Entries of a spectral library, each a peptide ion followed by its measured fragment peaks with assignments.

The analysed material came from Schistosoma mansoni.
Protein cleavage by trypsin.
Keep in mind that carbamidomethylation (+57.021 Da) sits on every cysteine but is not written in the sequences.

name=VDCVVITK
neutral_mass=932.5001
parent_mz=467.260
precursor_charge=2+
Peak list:
(72.082,100.0) (imm(V)),
(86.097,46.2) (imm(L/I)),
(70.066,42.3),
(673.327,33.7),
(718.352,31.1),
(576.274,28.3),
(105.066,24.0),
(246.156,22.3),
(129.103,17.8) (y1-H2O),
(175.119,16.7),
(120.081,16.6),
(650.377,16.2),
(834.438,15.3) (y7),
(375.133,13.9) (b3),
(84.082,13.8) (imm(K-NH3)),
(185.165,13.1),
(431.188,12.0),
(248.161,11.6) (y2),
(361.245,11.3) (y3),
(460.313,11.2) (y4),
(233.165,11.1),
(317.175,10.3),
(147.113,10.2) (y1),
(110.072,9.9),
(187.108,9.8) (a2),
(403.231,8.5),
(169.098,7.8),
(359.174,7.6) (int. CVV),
(719.416,7.6) (y6),
(532.276,7.6),
(284.124,7.4),
(136.076,7.1),
(474.203,6.8) (b4),
(104.053,6.7),
(133.043,6.7) (imm(C(cam))),
(215.103,6.7) (b2),
(608.237,6.5),
(338.182,6.5),
(307.143,6.4),
(559.382,6.4) (y5),
(276.065,6.4),
(721.320,6.0),
(213.160,5.9),
(74.061,5.8) (imm(T)),
(482.284,5.7),
(198.856,5.3),
(519.254,5.1),
(158.093,5.1),
(428.178,5.0),
(130.066,4.9),
(260.107,4.7),
(181.061,4.4),
(345.226,4.3),
(553.321,3.9),
(130.087,3.9) (y1-NH3),
(84.045,3.8),
(209.092,3.6),
(661.361,3.6),
(70.029,3.0),
(226.119,3.0),
(155.082,2.8),
(232.112,2.6),
(829.383,2.6),
(102.055,2.6)
Match confidence: very likely, 90%

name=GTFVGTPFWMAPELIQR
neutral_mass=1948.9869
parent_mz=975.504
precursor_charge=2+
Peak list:
(1387.716,100.0) (y11),
(1545.781,27.1) (y13),
(826.477,20.8) (y7),
(755.442,20.8) (y6),
(957.521,18.0) (y8),
(1570.632,17.8),
(1143.600,15.5) (y9),
(288.134,14.4) (b3-H2O),
(1570.888,14.3),
(392.694,11.3),
(1690.811,8.2),
(175.119,6.5) (y1),
(545.273,6.3) (b6-H2O),
(529.347,6.2) (y4),
(1691.837,5.0),
(663.356,4.7),
(1290.654,4.3) (y10),
(1835.062,4.2),
(159.092,4.1) (imm(W)),
(953.501,4.1),
(217.134,3.4) (int. PF-CO),
(774.309,3.4),
(1079.541,2.9),
(1343.509,2.9),
(740.874,2.8),
(837.185,2.8),
(906.722,2.7),
(778.379,2.6),
(418.211,2.6),
(1103.945,2.5),
(722.394,2.4),
(917.882,2.3),
(327.167,2.3),
(229.118,2.2),
(306.144,2.1) (b3),
(201.123,2.1),
(233.129,2.0),
(245.128,2.0) (int. PF),
(645.512,1.9),
(475.052,1.9),
(431.208,1.9) (int. PFW),
(407.306,1.9),
(598.579,1.8),
(389.181,1.8),
(219.149,1.8),
(341.280,1.8),
(340.188,1.8) (int. PEL),
(329.573,1.7),
(227.103,1.7) (int. PE),
(582.906,1.7),
(136.075,1.6),
(367.221,1.6),
(303.176,1.6) (y2),
(288.354,1.4),
(138.055,1.4),
(187.539,1.4),
(135.230,1.4),
(265.118,1.4),
(271.188,1.4),
(261.124,1.3),
(148.373,1.3),
(183.908,1.2),
(141.203,1.2)
Match confidence: near certain, 99%